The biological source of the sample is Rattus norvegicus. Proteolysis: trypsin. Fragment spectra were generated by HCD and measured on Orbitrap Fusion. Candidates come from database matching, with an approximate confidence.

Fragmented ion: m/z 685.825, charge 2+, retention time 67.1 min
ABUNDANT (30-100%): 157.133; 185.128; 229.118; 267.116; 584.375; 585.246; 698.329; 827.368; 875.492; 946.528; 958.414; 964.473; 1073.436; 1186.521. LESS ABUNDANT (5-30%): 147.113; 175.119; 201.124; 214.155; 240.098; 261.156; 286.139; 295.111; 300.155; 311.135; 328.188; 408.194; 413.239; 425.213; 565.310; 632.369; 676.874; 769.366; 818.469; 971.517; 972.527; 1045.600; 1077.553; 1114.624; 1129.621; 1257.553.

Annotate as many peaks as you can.
175.12 -> y1; 425.21 -> y3; 585.25 -> y4; 698.33 -> y5; 827.37 -> y6; 958.41 -> y7; 1073.44 -> y8; 1186.52 -> y9; 1257.55 -> y10; 185.13 -> b2; 413.24 -> b4; 408.19 -> y3-NH3; 157.13 -> a2; 201.12 -> internal-LD-CO; 229.12 -> internal-LD; 300.16 -> internal-ALD

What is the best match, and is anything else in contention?
LALDMEIC(cam)SYR [99%]

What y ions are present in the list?
y1, y3, y4, y5, y6, y7, y8, y9 and y10.

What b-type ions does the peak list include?
b2 and b4.